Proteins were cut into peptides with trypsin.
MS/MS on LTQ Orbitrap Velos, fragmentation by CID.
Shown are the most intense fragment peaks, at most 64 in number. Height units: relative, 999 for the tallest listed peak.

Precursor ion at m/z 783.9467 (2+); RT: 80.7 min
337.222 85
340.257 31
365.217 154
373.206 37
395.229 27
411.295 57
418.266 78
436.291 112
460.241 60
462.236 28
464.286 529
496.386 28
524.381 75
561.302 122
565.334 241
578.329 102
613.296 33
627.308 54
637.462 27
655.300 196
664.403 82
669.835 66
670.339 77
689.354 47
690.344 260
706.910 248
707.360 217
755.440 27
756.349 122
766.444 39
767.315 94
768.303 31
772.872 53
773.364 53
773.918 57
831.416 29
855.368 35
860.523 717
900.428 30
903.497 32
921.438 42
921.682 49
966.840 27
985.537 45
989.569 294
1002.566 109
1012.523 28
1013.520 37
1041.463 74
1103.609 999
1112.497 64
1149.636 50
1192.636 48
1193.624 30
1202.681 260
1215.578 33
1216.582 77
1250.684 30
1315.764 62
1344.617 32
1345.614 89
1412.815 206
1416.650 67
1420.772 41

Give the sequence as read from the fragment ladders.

Precursor m/z = 783.9467, charge = 2+, neutral mass = 1565.879 Da.

Take water plus a proton (19.018) as the start and read the y series from the C-terminus:
y 418.266: +399.248 = residues left unassigned
y 565.334: +147.068 = F
y 664.403: +99.069 = V
y 860.523: +196.120 = possibly P + V (order not shown)
y 989.569: +129.046 = E
y 1103.609: +114.040 = N
y 1202.681: +99.072 = V
y 1315.764: +113.083 = L/I
y 1412.815: +97.051 = P
Whole peptide (MH+) minus the last y ion: 154.07 = possibly G + P (order not shown)

b ions read from the N-terminal end; the starting point is a proton (1.007):
b 365.217: +364.210 = residues left unassigned
b 464.286: +99.069 = V
b 578.329: +114.043 = N
b 903.497: +325.168 = residues left unassigned
b 1002.566: +99.069 = V
b 1149.636: +147.070 = F
b 1250.684: +101.048 = T
b 1420.772: +170.088 = possibly A + V, or G + L/I (order not shown)
(MH+ - H2O) less the final b ion: 128.10 = K

Partial sequence: <154.07>PLVNE<196.120>VFT<170.088>K. Any L could be I.

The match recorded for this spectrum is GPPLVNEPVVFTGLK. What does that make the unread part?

154.07 = GP (calculated 154.074)
196.120 = PV (calculated 196.121)
170.088 = GL (calculated 170.106)
Peptide mass: 1565.882 Da (calculated).

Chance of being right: 99%
Peak identities: 337.222 a4, 365.217 b4, 418.266 y4, 436.291 a5, 464.286 b5, 561.302 b6-NH3, 565.334 y5, 578.329 b6, 664.403 y6, 689.354 b7-H2O, 690.344 b7-NH3, 706.910 y13^2+, 755.440 y14^2+, 860.523 y8, 903.497 b9, 985.537 b10-NH3, 989.569 y9, 1002.566 b10, 1103.609 y10, 1149.636 b11, 1202.681 y11, 1250.684 b12, 1315.764 y12, 1412.815 y13, 1420.772 b14